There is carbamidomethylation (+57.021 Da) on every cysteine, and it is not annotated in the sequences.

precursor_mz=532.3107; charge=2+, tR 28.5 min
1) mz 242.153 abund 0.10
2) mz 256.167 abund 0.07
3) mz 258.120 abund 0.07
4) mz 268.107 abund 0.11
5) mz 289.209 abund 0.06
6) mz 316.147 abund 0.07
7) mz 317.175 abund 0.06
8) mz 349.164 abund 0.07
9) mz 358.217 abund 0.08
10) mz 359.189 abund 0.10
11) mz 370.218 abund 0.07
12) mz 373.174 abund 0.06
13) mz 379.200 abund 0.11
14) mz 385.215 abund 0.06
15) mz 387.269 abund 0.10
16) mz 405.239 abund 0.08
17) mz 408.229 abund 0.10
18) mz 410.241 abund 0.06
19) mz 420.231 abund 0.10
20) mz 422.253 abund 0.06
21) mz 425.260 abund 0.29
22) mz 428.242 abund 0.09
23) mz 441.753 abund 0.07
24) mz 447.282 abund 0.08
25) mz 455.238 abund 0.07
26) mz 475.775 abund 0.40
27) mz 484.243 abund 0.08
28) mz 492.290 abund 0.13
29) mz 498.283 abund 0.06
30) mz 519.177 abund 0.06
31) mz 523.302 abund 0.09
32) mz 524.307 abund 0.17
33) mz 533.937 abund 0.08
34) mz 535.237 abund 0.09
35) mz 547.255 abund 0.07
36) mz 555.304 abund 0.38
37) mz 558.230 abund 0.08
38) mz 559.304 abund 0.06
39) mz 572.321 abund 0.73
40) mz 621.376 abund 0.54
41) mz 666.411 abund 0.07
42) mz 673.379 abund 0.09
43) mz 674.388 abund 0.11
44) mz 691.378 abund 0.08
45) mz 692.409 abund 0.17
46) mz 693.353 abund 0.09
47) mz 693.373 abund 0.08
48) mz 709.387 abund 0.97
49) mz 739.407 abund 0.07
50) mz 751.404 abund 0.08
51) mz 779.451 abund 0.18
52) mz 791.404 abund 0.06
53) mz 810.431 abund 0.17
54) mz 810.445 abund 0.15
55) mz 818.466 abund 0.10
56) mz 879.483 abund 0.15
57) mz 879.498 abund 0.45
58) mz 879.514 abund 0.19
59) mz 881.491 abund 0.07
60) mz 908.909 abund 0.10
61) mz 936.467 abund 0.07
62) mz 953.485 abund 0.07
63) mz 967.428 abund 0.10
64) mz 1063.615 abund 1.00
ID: LAAVHFHLR
Match confidence: 99%
Lower-ranked matches: -
Elemental formula: C50H78N16O10 | Precursor mass error: -1.7 ppm | Explained intensity: 47% | Cleavages seen: 6 of 8 | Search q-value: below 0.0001 | From protein: GNAT-family holdfast biogenesis protein HfsK (hfsK, A0A0H3CE47) | Location: 241-249 | Species: Caulobacter vibrioides | Stretches of unproven order: H7-R9
Peak annotations: b3 256.167; y3-17 408.229; y3 425.260; int AVHF 455.238; y8^2 475.775; b5 492.290; prec-18^2 523.302; y4-17 555.304; y4 572.321; y5 709.387; y7 879.498; prec 1063.615

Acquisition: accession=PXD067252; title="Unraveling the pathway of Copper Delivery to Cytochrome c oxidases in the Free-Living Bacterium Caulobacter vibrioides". The sample was taken from Caulobacter vibrioides NA1000. The protein sample was treated with trypsin for digestion. Which instrument? timsTOF Pro.